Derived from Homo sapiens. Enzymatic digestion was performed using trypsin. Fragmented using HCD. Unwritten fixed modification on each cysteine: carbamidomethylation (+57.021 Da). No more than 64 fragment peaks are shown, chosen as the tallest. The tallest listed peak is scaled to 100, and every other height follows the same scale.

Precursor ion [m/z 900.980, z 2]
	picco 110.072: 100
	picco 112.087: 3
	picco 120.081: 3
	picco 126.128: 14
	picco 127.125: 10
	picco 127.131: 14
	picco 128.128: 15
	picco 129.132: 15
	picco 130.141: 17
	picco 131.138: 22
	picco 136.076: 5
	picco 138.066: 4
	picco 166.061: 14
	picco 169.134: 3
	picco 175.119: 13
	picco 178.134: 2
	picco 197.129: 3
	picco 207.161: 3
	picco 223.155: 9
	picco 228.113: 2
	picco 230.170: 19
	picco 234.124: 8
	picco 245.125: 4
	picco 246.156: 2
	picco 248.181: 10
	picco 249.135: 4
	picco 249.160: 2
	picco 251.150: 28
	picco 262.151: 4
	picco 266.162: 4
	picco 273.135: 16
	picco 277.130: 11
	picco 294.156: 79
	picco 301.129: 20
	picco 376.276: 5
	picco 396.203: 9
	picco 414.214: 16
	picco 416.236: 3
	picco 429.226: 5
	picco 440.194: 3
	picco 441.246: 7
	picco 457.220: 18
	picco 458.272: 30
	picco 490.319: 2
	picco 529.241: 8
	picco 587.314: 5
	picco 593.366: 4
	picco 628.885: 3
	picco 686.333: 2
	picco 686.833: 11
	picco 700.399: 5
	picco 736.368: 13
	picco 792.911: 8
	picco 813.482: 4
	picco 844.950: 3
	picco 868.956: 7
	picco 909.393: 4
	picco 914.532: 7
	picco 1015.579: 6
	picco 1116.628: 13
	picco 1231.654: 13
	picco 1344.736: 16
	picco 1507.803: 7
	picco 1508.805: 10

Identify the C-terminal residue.
R, that is, arginine.

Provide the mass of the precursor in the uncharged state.
Result 1799.945 Da; calc: (m/z − 1.00728) × 2.

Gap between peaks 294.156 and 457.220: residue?
The spacing comes out at 163.064. That corresponds to tyrosine (Y), residue mass 163.063.

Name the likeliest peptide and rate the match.
[Carbamyl]-IHYLDTTTLIEPVSR
ID confidence: 99%

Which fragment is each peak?
| m/z | ion |
|---|---|
| 110.072 | Imm-H |
| 112.087 | Imm-R-NH3 |
| 136.076 | Imm-Y |
| 169.134 | int(PV-CO) |
| 175.119 | y1 |
| 197.129 | int(PV) |
| 245.125 | y2-NH3 |
| 262.151 | y2 |
| 266.162 | a2 |
| 273.135 | int(HY-CO) |
| 294.156 | b2 |
| 301.129 | int(HY) |
| 414.214 | int(HYL) |
| 429.226 | a3 |
| 441.246 | y4-NH3 |
| 457.220 | b3 |
| 458.272 | y4 |
| 529.241 | int(HYLD) |
| 587.314 | y5 |
| 700.399 | y6 |
| 813.482 | y7 |
| 914.532 | y8 |
| 1015.579 | y9 |
| 1116.628 | y10 |
| 1231.654 | y11 |
| 1344.736 | y12 |
| 1507.803 | y13 |
| 1508.805 | y13 M+1 |

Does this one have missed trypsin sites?
Zero.

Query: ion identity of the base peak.
m/z 110.072: Imm-H, the immonium ion of histidine.

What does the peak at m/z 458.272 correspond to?
mz=458.272; ion=y4; description=the last 4 residues (PVSR), charge 1+

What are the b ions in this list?
b2 and b3.